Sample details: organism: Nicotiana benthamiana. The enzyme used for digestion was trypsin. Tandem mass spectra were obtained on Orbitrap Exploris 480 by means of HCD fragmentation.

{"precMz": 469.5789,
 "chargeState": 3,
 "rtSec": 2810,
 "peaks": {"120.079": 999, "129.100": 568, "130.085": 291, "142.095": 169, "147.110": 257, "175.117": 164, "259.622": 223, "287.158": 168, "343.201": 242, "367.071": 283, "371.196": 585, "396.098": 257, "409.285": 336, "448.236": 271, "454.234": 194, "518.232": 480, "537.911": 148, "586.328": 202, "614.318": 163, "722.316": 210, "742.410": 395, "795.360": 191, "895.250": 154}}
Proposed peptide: RDVM[Oxidation]FGVDRPAK
Confidence: 99%
Elemental formula: C60H99N19O18S
Theoretical neutral mass: 1405.7136 Da
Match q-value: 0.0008
Residues the ladder does not order: R1-V3, D8-A11
Annotated peaks: 147.110: y1+, 586.328: y5+, 343.201: y6++, 742.410: y7+, 371.196: b3+, 518.232: b4+, 259.622: b4++, 722.316: b6+, 129.100: y1-H2O+, 130.085: y1-NH3+, 454.234: b4-CH4SO+, 448.236: precursor-CH4SO+++, 120.079: immonium F